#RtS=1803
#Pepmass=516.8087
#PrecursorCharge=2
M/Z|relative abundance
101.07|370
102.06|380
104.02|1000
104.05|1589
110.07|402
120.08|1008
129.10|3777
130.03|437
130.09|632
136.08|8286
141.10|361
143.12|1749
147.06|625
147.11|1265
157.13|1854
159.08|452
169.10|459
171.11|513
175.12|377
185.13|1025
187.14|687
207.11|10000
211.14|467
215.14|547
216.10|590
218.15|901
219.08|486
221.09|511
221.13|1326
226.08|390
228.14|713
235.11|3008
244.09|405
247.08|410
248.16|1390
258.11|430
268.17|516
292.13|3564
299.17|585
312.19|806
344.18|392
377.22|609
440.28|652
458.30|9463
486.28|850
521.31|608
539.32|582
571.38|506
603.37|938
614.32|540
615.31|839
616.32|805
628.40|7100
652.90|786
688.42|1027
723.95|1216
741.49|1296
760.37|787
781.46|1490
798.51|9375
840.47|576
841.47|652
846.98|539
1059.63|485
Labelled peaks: 129.10 is y1-H2O, 130.09 is y1-NH3, 136.08 is imm. Y, 143.12 is internal-GI-CO, 147.11 is y1, 171.11 is internal-GI, 187.14 is internal-LT-CO, 207.11 is a2, 211.14 is internal-LP, 215.14 is internal-LT, 221.09 is internal-YG, 228.14 is internal-GIG, 235.11 is b2, 248.16 is y2, 268.17 is internal-GLP, 292.13 is b3, 312.19 is internal-PLT, 440.28 is y4-H2O, 458.30 is y4, 571.38 is y5, 628.40 is y6, 741.49 is y7, 798.51 is y8
ID: AYGIGLPLTK [very high, 99%]
Mods: none
Chemical formula: C49H81N11O13
Calculated mass: 1031.6015 Da
Error: +1.3 ppm
Share of listed intensity explained: 69%
Backbone bonds with an ion: 7 of 9
Measured neutral mass: 1031.603 Da

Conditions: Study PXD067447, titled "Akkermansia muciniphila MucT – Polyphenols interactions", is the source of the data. Organism(s): Akkermansia muciniphila ATCC BAA-835. Proteolysis: trypsin. The fragmentation method was HCD, and the measurements were made on Orbitrap Exploris 480.